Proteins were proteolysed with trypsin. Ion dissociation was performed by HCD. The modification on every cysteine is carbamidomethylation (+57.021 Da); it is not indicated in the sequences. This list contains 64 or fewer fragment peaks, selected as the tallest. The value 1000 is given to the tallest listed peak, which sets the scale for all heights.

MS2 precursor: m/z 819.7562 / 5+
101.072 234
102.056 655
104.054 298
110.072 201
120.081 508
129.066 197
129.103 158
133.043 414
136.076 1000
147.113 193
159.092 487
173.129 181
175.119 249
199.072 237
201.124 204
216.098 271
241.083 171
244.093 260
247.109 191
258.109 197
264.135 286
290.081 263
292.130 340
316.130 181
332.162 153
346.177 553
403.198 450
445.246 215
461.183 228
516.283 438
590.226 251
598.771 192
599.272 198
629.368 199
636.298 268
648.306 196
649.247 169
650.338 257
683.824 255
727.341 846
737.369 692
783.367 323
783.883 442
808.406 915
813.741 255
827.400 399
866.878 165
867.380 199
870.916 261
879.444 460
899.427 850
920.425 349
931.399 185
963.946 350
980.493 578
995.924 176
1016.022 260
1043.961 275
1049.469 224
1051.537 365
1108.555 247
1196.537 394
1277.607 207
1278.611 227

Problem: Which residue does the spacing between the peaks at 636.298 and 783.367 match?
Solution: Taking the difference yields 147.069, in agreement with phenylalanine (F), residue mass 147.068.

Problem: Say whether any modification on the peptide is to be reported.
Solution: None to report.

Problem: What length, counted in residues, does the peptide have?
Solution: Length: 33 residues.

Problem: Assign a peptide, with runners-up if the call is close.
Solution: QYWEYQFQHQPSQEECEGSSLSAVFEHFAMMQR
Match confidence: 0.99

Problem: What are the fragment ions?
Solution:
136.08 → imm. Y
899.43 → y16^2
727.34 → y12^2
102.06 → imm. E
120.08 → imm. F
159.09 → imm. W
783.88 → y13^2
133.04 → imm. C(cam)
827.40 → y14^2
1196.54 → y9
963.95 → y17^2
920.43 → y7
292.13 → b2
783.37 → y6
104.05 → imm. M
264.14 → a2
1043.96 → y18^2
216.10 → internal SQ
636.30 → y5
290.08 → internal EC
870.92 → y15^2
683.82 → y11^2
590.23 → b4-17
175.12 → y1
101.07 → a1
461.18 → b3-17
1049.47 → y8
201.12 → internal SL
110.07 → imm. H
867.38 → b13-17^2
599.27 → y9^2 M+1
258.11 → internal QE
648.31 → y10^2
598.77 → y9^2
931.40 → b14-18^2
173.13 → internal SL-28
316.13 → internal WE
995.92 → b15-18^2
866.88 → b13-18^2

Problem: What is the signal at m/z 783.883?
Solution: m/z: 783.883 | Ion: y13^2 | Description: the last 13 residues (LSAVFEHFAMMQR), charge 2+